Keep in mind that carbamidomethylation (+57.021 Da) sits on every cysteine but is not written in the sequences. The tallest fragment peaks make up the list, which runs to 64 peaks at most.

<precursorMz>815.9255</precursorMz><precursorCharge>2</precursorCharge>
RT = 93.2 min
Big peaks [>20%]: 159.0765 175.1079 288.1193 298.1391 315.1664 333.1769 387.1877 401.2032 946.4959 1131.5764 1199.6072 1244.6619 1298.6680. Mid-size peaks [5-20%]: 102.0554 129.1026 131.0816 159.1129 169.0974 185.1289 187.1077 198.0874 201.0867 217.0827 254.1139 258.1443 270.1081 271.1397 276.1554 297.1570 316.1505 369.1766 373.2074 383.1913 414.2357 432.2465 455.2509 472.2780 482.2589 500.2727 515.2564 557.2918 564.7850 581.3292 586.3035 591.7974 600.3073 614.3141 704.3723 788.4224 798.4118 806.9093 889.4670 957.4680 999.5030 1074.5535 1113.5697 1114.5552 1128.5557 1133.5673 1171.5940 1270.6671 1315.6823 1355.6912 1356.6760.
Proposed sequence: VSEALGQGTREAVGTGV
Conf.: 0.99
Other contenders: none
PTMs: none; Chemical formula: C67H115N21O26; Calculated mass: 1629.8322 Da; Matched intensity: 83%; Backbone bonds with an ion: 13 of 16; Neutral mass: 1629.836 Da
Peak labels:
| m/z | ion |
|---|---|
| 102.06 | E immonium |
| 131.08 | internal-GT-CO |
| 159.08 | internal-GT |
| 159.11 | a2 |
| 169.10 | b2-H2O |
| 175.11 | y2 |
| 185.13 | internal-AL |
| 187.11 | b2 |
| 201.09 | internal-EA |
| 217.08 | internal-SE |
| 258.14 | y3-H2O |
| 270.11 | internal-SEA-H2O |
| 276.16 | y3 |
| 288.12 | internal-SEA |
| 298.14 | b3-H2O |
| 315.17 | y4-H2O |
| 316.15 | b3 |
| 333.18 | y4 |
| 369.18 | b4-H2O |
| 387.19 | b4 |
| 401.20 | internal-SEAL |
| 414.24 | y5-H2O |
| 432.25 | y5 |
| 472.28 | a5 |
| 482.26 | b5-H2O |
| 500.27 | b5 |
| 557.29 | b6 |
| 564.79 | b11^2 |
| 591.80 | b12-NH3^2 |
| 600.31 | b12^2 |
| 614.31 | y7-H2O |
| 788.42 | y8 |
| 889.47 | y9 |
| 946.50 | y10 |
| 1074.55 | y11 |
| 1113.57 | y12-H2O |
| 1114.56 | y12-NH3 |
| 1128.56 | b11 |
| 1131.58 | y12 |
| 1199.61 | b12 |
| 1244.66 | y13 |
| 1270.67 | a13 |
| 1298.67 | b13 |
| 1355.69 | b14 |

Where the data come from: Species sampled: Homo sapiens. Sample conditions: material: colorectal tissue, microdissected cells (FFPE); clinical group: adenoma. Tandem mass spectra were obtained by HCD.